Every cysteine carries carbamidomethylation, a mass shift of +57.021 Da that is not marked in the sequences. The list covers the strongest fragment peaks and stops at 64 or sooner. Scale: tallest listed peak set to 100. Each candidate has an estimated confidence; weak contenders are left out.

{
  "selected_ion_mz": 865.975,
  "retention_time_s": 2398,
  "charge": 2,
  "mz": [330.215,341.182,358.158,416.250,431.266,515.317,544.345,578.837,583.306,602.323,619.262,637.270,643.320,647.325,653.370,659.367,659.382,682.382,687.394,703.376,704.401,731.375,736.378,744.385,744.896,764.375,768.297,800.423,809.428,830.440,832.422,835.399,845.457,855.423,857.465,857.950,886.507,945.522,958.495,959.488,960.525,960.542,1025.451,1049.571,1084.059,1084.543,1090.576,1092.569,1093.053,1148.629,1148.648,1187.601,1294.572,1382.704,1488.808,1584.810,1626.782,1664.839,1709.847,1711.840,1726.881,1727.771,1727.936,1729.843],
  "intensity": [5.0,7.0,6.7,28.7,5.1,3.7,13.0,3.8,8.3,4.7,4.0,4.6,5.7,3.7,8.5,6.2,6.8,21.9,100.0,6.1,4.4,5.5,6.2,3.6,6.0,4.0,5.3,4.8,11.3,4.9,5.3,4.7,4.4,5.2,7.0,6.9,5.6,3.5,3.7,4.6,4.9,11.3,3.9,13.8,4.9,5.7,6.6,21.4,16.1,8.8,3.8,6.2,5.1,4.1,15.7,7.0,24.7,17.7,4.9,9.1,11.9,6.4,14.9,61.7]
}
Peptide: IEN(+0.98)PKVYNLDINGLK, confident
Bonds covered: 12 of 14
Marked peaks: 341.182 = internal-N(+0.98)PK, 358.158 = b3, 431.266 = y4, 544.345 = y5, 583.306 = b5, 659.367 = y6, 682.382 = b6, 687.394 = y12++, 736.378 = b13++, 744.896 = y13++, 800.423 = y14-H2O++, 809.428 = y14++, 845.457 = b7, 857.465 = parent-NH3++, 886.507 = y8, 959.488 = b8, 1049.571 = y9, 1148.629 = y10, 1187.601 = b10, 1488.808 = y13, 1584.810 = b14

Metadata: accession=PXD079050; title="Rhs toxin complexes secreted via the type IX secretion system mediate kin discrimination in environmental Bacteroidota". The sample was obtained from Chryseobacterium nematophagum. Sample conditions: material: culture supernatant (secreted proteins); genotype: wild type; time: overnight culture; extract: TCA precipitation. The protein sample was treated with trypsin for digestion. For these measurements the instrument was timsTOF HT.